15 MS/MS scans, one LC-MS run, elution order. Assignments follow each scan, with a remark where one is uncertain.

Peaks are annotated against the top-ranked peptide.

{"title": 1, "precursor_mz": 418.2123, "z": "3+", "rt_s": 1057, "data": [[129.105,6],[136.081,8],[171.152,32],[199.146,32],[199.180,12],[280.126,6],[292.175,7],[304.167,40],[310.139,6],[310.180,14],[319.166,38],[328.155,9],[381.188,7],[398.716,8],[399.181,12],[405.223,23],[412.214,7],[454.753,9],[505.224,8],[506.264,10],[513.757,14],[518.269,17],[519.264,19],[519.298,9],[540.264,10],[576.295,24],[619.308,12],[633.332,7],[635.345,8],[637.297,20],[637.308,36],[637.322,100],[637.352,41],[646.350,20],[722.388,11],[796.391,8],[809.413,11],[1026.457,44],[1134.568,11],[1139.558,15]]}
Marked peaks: y2 = 304.167 | y4 = 518.269 | y5 = 646.350 | y6 = 809.413 | y6 2+ = 405.223 | y7 2+ = 454.753 | y8 2+ = 519.264 | y9 2+ = 576.295 | y9-NH3 = 1134.568 | precursor-H2O 3+ = 412.214 | int. YKVD = 506.264
Sequence: TNEVYKVDER - 98%
Error: +4.4 ppm | Residues the ladder does not order: V7-D8, E9-R10

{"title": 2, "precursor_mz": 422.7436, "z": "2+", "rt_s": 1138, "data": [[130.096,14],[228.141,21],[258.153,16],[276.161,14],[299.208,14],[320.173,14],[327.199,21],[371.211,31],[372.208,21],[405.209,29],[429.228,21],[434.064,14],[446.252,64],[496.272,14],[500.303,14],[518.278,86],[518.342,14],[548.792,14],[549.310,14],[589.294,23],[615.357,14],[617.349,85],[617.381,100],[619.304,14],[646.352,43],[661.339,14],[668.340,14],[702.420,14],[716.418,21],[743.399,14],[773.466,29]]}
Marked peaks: y2 = 276.161 | y3 = 405.209 | y4 = 518.278 | y5 = 617.349 | y6 = 716.418 | y7 = 773.466 | b3 = 228.141 | b4 = 327.199 | y2-H2O = 258.153 | a4 = 299.208
Sequence: AGVVIEEK - 95%
Error: +2.9 ppm | Residues the ladder does not order: E7-K8

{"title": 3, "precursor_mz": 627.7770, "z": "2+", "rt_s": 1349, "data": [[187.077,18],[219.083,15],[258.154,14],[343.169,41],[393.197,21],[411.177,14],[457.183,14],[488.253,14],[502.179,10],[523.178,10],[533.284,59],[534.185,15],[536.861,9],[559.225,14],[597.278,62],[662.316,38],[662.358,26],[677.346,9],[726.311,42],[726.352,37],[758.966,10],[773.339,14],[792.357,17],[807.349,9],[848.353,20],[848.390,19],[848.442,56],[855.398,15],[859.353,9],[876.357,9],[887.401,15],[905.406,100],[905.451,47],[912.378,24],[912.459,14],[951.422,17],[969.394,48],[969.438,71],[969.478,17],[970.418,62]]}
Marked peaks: y3 = 393.197 | y5 = 597.278 | y6 = 726.311 | y7 = 855.398 | y8 = 912.378 | y9 = 969.394 | b2 = 187.077 | b4 = 343.169 | y5-CH4SO = 533.284 | y8-CH4SO = 848.390 | y9-CH4SO = 905.406 | y9-H2O = 951.422 | a3 = 258.154
Sequence: ADVGGEEGFAM[Oxidation]R - 95%
Error: +3.8 ppm | Residues the ladder does not order: A1-D2, G8-F9, A10-R12

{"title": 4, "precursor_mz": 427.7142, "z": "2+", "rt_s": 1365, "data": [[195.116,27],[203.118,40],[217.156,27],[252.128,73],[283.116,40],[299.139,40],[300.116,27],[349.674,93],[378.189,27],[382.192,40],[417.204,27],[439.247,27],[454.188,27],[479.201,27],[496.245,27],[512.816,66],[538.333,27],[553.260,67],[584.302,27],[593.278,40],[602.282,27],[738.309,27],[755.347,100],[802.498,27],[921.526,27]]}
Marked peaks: -
Sequence: unknown

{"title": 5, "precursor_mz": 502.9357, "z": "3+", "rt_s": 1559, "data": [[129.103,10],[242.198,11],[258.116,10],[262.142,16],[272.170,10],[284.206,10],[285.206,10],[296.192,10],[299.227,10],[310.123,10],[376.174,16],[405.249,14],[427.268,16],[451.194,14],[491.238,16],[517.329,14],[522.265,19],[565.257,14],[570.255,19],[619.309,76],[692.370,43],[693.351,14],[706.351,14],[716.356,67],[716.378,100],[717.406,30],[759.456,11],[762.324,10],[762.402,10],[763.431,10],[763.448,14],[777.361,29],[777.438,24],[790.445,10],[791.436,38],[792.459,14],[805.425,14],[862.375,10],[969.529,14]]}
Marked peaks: y2 = 262.142 | y4 = 522.265 | y5 = 619.309 | y6 = 716.356 | b6 = 692.370 | b7 = 791.436 | y1-H2O = 129.103 | a7 = 763.448 | int. TYEG = 451.194 | int. PPPYD = 570.255
Sequence: LKTYEGVPPPYDK - 90%
Error: +5.7 ppm | Residues the ladder does not order: L1-G6, P10-Y11, D12-K13

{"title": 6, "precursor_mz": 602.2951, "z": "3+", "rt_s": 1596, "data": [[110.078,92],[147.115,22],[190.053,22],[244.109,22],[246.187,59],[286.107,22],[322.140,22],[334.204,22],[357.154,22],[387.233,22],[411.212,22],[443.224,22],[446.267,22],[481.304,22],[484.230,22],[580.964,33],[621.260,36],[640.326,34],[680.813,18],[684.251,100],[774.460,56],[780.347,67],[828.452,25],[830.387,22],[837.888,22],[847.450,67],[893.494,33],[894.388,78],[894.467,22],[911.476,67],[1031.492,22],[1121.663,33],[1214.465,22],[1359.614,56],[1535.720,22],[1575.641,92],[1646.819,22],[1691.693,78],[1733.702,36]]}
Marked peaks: y1 = 147.115 | y2 = 246.187 | y4 = 446.267 | y7 = 774.460 | y8 = 911.476 | y10 = 1121.663 | b1 = 190.053 | b5 = 684.251 | b7 = 894.388 | b8 = 1031.492 | b11 = 1359.614 | b13 2+ = 780.347 | y8-H2O = 893.494 | y8-NH3 = 894.467 | b7-CH4SO = 830.387 | precursor-CH4SO 3+ = 580.964
Sequence: [Acetyl]-M[Oxidation]ENHNPLHSQIAEVK - 85%; else none of these - 15%
Error: +3.4 ppm | Residues the ladder does not order: E2-N5, P6-L7, S9-I11, A12-E13

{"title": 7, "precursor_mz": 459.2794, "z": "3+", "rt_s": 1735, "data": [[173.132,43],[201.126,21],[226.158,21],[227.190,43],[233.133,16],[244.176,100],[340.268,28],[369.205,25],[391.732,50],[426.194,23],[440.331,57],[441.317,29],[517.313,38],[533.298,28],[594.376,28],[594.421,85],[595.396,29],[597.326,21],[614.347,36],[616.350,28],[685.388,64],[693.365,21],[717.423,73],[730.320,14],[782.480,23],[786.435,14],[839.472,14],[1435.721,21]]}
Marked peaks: y2 = 244.176 | y5 = 614.347 | y6 = 685.388 | y7 2+ = 391.732 | y8 = 839.472 | b4 = 440.331 | b6 = 594.376 | y2-H2O = 226.158 | y5-NH3 = 597.326 | int. PAQE = 426.194
Sequence: KVIVPGPAQEIPK - 45%; else KVLVPGPAQEIPK - 45%
Mass alone cannot separate the I and L versions.

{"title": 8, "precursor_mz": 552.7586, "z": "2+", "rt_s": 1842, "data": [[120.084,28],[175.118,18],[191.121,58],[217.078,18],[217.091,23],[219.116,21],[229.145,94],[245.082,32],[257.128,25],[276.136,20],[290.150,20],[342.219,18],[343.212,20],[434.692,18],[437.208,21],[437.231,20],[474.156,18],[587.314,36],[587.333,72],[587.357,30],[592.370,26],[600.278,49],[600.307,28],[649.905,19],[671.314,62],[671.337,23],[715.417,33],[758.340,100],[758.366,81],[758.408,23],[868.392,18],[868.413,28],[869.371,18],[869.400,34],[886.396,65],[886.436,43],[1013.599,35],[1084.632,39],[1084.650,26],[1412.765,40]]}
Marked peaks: y1 = 175.118 | y2 = 290.150 | y3 = 437.208 | y4 = 600.278 | y5 = 671.314 | y6 = 758.340 | y7 = 886.396 | b2 = 219.116 | y7-H2O = 868.392 | y7-NH3 = 869.371 | y7-H2O 2+ = 434.692 | a2 = 191.121 | imm(F) = 120.084
Sequence: AFQSAYFDR - 90%
Error: -0.9 ppm | Residues the ladder does not order: A1-F2
Likely also present: DENDVAGGAIKPFPAR (3+), giving y3 = 343.212 | y5 = 587.333 | y6 = 715.417 | y10 = 1013.599 | y11 = 1084.632 | y14 = 1412.765

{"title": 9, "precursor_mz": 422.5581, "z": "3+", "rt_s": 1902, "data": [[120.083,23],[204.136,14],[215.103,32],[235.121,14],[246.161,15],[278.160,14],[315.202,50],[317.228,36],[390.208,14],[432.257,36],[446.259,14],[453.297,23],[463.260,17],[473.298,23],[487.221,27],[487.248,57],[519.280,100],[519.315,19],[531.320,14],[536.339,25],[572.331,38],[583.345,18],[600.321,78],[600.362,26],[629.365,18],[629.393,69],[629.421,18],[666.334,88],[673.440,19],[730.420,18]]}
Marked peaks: y2 = 204.136 | y3 = 317.228 | y4 = 432.257 | y5 = 519.280 | y6 = 666.334 | y7 2+ = 390.208 | b5 = 487.221 | b6 = 600.321 | y10-NH3 2+ = 487.248 | b5-H2O 2+ = 235.121 | a6 = 572.331 | imm(F) = 120.083
Sequence: M[Oxidation]KGPGLFSDIGK - 90%
Error: +3.1 ppm | Residues the ladder does not order: M1-G5, G11-K12

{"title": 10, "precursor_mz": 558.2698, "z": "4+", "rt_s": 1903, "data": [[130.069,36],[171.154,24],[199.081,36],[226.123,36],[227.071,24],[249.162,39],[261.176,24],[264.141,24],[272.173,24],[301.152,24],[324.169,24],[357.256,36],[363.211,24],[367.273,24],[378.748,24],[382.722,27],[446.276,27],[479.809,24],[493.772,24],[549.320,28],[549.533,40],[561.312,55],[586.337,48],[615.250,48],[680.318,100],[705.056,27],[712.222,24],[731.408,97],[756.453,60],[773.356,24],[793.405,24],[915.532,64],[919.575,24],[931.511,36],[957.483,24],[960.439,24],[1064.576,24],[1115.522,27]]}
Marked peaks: y2 = 272.173 | y4 = 586.337 | y6 = 756.453 | y11 2+ = 680.318 | y12 2+ = 773.356 | b9 = 1115.522 | b2-H2O = 226.123 | int. PDTWD = 615.250
Sequence: DKKPDTWDEDEDGIWKPR - 90%
Error: +7.3 ppm | Residues the ladder does not order: D1-T6, D8-E9, D10-D12, G13-I14, W15-K16, P17-R18

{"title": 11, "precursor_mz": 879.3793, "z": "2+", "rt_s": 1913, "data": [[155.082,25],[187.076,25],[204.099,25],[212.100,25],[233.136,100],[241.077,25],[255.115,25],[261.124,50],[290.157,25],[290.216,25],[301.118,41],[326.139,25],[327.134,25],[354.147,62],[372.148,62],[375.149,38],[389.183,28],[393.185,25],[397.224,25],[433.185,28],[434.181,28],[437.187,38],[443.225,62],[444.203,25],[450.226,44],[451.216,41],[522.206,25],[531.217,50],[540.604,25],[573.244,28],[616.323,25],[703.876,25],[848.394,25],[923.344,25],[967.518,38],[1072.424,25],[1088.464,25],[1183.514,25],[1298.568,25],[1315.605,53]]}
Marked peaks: y3 = 393.185 | y13 = 1315.605 | b2 = 187.076 | b5 = 372.148 | y4-NH3 = 433.185 | y13-NH3 = 1298.568 | b5-H2O = 354.147 | int. GAPY = 389.183
Sequence: DAAGGAPYGGSSIGM[Oxidation]GPYN - 60%; else none of these - 40%

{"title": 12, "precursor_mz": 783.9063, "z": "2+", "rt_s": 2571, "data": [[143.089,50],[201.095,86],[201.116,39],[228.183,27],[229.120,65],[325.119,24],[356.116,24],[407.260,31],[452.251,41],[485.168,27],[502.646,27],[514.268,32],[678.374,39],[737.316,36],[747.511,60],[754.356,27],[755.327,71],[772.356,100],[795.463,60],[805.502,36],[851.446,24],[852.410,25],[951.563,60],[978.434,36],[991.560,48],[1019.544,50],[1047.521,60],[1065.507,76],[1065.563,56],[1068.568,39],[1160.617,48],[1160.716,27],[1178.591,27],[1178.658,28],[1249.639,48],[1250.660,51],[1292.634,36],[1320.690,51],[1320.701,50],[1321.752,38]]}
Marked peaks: y8 = 795.463 | y9 = 951.563 | b6 = 772.356 | b9 = 1065.507 | b10 = 1178.591 | b11 = 1249.639 | b12 = 1320.690 | y2-H2O = 229.120 | b3-H2O = 356.116 | b4-H2O = 485.168 | b6-H2O = 754.356 | b6-NH3 = 755.327 | b9-H2O = 1047.521 | b10-H2O = 1160.617 | int. PPVL = 407.260 | int. DELR = 514.268 | b11 isotope = 1250.660
Sequence: EEDELRPPVLAAEV - 90%
Error: +2.8 ppm | Residues the ladder does not order: E1-L5, P7-V9, E13-V14

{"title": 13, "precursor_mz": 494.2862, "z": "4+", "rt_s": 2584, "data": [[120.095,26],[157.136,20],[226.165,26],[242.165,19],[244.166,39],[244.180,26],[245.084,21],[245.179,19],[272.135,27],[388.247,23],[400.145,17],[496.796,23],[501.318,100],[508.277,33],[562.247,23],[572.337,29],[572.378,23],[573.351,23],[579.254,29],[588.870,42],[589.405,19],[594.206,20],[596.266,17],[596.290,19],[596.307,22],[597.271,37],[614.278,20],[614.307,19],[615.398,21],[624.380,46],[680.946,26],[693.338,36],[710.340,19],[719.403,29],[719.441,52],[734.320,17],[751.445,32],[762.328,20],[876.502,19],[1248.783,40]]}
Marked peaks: y2 = 244.166 | y6 = 751.445 | y8 2+ = 496.796 | y10 2+ = 588.870 | y11 2+ = 624.380 | b6 = 614.278 | b6-H2O = 596.290 | b6-NH3 = 597.271 | b7-NH3 = 710.340
Sequence: LNNNGTLAALLQHELKPK - 90%
Error: +5.0 ppm | Residues the ladder does not order: L1-T6, A9-L10, L11-Q12, H13-K16, P17-K18

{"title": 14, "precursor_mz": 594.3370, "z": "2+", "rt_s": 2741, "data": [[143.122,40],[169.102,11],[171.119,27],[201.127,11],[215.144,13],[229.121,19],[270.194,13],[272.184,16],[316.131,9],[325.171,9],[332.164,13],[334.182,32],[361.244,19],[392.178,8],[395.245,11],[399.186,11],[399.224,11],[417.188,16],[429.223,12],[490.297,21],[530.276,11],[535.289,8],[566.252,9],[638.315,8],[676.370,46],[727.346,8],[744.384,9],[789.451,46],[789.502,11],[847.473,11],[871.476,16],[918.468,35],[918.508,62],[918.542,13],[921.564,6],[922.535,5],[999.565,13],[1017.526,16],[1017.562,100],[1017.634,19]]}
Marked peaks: y3 = 361.244 | y4 = 490.297 | y5 = 676.370 | y6 = 789.451 | y7 = 918.508 | y8 = 1017.562 | b2 = 171.119 | b4 = 399.224 | y8-H2O = 999.565 | a2 = 143.122 | int. VE-CO = 201.127 | int. TL = 215.144 | int. VE = 229.121 | int. WE = 316.131
Sequence: AVVELWETLK - 90%
Error: -0.3 ppm | Residues the ladder does not order: A1-V2, T8-K10

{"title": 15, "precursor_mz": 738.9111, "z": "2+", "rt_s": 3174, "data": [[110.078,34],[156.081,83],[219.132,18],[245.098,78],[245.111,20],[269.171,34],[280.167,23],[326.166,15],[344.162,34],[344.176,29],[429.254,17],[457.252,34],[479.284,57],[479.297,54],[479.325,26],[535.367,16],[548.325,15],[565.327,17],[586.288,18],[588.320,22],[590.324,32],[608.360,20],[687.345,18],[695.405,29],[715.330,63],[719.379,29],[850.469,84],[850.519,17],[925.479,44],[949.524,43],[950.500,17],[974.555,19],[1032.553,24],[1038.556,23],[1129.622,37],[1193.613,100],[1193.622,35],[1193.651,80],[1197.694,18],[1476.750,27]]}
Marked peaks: -
Sequence: no peptide assigned

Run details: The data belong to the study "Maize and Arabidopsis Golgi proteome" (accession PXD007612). The study covers Arabidopsis thaliana and Zea mays. Digestion enzyme: trypsin. MS/MS acquired on TripleTOF 5600.